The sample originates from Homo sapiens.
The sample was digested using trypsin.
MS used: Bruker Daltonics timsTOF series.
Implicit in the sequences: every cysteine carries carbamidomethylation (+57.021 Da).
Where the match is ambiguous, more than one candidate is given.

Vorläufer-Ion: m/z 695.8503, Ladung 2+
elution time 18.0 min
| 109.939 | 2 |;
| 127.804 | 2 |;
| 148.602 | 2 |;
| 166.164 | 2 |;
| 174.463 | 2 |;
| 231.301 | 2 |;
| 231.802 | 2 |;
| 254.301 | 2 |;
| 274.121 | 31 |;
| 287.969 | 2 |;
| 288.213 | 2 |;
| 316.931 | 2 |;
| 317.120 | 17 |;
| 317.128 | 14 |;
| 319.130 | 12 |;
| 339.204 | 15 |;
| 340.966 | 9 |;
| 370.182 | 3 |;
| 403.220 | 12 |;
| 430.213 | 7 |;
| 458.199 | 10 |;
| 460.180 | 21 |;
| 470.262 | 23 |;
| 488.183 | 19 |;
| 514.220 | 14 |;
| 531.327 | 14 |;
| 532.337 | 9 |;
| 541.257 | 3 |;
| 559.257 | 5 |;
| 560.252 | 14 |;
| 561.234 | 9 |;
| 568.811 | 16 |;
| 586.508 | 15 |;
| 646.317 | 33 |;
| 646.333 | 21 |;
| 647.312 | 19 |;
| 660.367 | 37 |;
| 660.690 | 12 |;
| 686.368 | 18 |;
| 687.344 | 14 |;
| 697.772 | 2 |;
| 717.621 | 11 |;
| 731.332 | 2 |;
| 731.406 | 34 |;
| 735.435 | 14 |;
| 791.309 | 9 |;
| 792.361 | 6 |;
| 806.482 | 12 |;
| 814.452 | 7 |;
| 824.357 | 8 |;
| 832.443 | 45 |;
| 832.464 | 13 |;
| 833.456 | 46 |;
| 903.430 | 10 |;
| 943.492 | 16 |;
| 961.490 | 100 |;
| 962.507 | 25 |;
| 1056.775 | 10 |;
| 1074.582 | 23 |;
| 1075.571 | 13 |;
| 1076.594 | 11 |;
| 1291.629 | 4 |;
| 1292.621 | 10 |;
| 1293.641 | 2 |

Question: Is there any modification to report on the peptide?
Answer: No.

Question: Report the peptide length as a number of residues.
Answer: Length: 12 residues.

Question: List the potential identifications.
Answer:
1. VGCLETAEEVKR [0.99]

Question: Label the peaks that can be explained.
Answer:
- 317.128: b3
- 430.213: b4
- 531.327: y4
- 559.257: b5
- 646.317: y11(2+)
- 660.367: y5
- 687.344: precursor-NH3(2+)
- 731.332: b7
- 731.406: y6
- 814.452: y7-H2O
- 832.443: y7
- 943.492: y8-H2O
- 961.490: y8
- 1074.582: y9
- 1291.629: y11

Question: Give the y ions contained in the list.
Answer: y4, y5, y6, y7, y8, y9 and y11.

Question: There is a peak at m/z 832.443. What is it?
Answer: m/z: 832.443 | Ion: y7 | Description: the last 7 residues (TAEEVKR), charge 1+